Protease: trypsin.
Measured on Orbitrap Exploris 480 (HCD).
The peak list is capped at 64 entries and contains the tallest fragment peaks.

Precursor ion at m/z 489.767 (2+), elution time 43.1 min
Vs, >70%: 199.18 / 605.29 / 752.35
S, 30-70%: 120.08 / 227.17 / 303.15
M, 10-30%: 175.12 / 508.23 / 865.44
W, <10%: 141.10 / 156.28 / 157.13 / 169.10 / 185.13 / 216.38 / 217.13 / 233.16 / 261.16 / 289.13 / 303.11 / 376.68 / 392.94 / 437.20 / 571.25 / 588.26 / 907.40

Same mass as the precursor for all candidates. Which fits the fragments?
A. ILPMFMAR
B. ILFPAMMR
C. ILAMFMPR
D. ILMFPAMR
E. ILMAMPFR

B

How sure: 99%
Annotation: 175.12 is y1, 437.20 is y3, 508.23 is y4, 605.29 is y5, 303.15 is y5^2, 752.35 is y6, 376.68 is y6^2, 865.44 is y7, 227.17 is b2, 289.13 is y2-NH3, 588.26 is y5-NH3, 199.18 is a2, 141.10 is internal-PA-CO, 169.10 is internal-PA, 233.16 is internal-LF-CO, 261.16 is internal-LF, 120.08 is immonium F